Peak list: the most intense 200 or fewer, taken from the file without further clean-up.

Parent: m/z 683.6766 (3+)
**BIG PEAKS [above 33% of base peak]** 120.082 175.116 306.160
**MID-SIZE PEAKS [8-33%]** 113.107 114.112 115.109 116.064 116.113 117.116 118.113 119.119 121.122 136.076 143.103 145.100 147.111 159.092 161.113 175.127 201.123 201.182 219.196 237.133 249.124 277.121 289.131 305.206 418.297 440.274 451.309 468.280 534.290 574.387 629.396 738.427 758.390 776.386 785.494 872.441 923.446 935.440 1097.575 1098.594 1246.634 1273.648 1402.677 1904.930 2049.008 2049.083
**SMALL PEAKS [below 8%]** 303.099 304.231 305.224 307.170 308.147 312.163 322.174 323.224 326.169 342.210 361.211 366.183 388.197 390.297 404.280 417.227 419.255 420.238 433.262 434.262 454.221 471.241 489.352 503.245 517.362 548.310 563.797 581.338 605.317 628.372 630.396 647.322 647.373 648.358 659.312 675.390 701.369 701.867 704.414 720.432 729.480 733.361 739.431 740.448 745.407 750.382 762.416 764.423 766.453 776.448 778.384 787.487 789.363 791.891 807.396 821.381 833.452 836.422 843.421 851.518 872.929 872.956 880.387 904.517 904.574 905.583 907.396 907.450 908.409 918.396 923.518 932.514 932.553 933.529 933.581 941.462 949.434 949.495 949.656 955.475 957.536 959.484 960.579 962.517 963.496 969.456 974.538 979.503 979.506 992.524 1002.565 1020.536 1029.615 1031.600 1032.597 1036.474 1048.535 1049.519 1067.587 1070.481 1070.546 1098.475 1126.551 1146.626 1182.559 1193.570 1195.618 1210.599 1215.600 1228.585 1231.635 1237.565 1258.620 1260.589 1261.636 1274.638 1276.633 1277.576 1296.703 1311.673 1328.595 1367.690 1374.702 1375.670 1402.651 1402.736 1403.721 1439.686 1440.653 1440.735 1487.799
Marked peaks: y1 = 175.116 | y2 = 306.160 | y6 = 776.386 | y7 = 923.446 | y8 = 1070.546 | y10 = 1328.595 | b1 = 468.280 | b3++ = 361.211 | b5 = 979.506 | b6++ = 563.797 | b7 = 1273.648 | b8 = 1402.677 | b9++ = 758.390 | b11++ = 872.441 | y2-NH3 = 289.131 | y9-NH3 = 1182.559 | b3-NH3 = 704.414 | b4-NH3 = 833.452 | b4-NH3++ = 417.227 | a1 = 440.274 | internal ELLD = 471.241 | internal PREEF = 659.312 | imm(Y) = 136.076 | reporter ion = 113.107 | reporter ion = 114.112 | reporter ion = 115.109 | reporter ion = 116.113 | reporter ion = 117.116 | reporter ion = 118.113 | reporter ion = 119.119 | reporter ion = 121.122
Candidates:
1) (itraq8)-YPREEFFELLDMR - confident
Elemental formula: C87[13C]7H141N22[15N]O26S; Calculated monoisotopic mass: 2048.0344 Da; Error: -12.9 ppm; Cleavages seen: 9 of 12; Observed mass: 2048.008 Da

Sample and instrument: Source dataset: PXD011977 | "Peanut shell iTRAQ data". The sample was obtained from Arachis hypogaea. Recorded for this sample: run type: fraction series; material: shell; extract: high-pH reversed-phase peptide fraction; itraq channels: mixed treatment conditions. Proteins were cut into peptides with trypsin. Acquired on TripleTOF 5600.